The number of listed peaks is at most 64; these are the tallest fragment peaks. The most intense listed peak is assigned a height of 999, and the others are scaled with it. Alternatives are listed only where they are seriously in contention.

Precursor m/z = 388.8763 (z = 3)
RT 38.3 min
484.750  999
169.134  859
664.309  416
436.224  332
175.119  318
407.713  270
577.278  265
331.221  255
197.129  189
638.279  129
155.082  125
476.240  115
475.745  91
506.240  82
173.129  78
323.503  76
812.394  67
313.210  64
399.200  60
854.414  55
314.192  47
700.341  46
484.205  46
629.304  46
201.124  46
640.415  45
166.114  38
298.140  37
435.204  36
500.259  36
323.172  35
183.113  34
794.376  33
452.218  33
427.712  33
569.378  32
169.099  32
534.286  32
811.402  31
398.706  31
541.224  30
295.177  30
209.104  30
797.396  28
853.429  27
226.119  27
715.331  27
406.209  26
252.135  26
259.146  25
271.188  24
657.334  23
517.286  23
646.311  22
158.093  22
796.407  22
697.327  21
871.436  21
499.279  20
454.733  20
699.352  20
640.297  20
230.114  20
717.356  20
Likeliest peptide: PVPGPAEADRR, very strong
Calculated mass: 1163.6047 Da | Precursor error: +2.0 ppm | Explained intensity: 74% | Bonds covered: 7 of 10 | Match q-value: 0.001 | Source protein: DUF4177 domain-containing protein (SPO2848, Q5LPK0) | Protein's organism: Ruegeria pomeroyi | Measured neutral mass: 1163.607 Da
Fragment ions: 484.750 [y9^2+] | 169.134 [a2] | 436.224 [y8^2+] | 175.119 [y1] | 407.713 [y7^2+] | 331.221 [y2] | 197.129 [b2] | 155.082 [internal PG] | 476.240 [y9-NH3^2+] | 475.745 [y9-H2O^2+] | 323.503 [y9^3+] | 313.210 [y2-H2O] | 399.200 [y7-NH3^2+] | 854.414 [y8-NH3] | 314.192 [y2-NH3] | 700.341 [y6-NH3] | 484.205 [internal PAEAD] | 629.304 [y5-NH3] | 166.114 [y2^2+] | 298.140 [internal PAE] | 500.259 [y4-NH3] | 323.172 [internal PGPA] | 452.218 [internal PGPAE] | 427.712 [y8-NH3^2+] | 169.099 [internal PA] | 534.286 [y10^2+] | 398.706 [y7-H2O^2+] | 797.396 [y7-NH3] | 853.429 [y8-H2O] | 226.119 [internal GPA] | 252.135 [internal PGP] | 259.146 [y4^2+] | 517.286 [y4] | 158.093 [y1-NH3] | 796.407 [y7-H2O] | 871.436 [y8] | 499.279 [y4-H2O] | 699.352 [y6-H2O]

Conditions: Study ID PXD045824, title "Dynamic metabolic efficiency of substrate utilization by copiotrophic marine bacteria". Species in the dataset: Alteromonas macleodii and Ruegeria pomeroyi DSS-3. Recorded for this sample: strain: DSS-3; material: cells; medium: acetate. Digestion: trypsin. These spectra were measured on Orbitrap Fusion.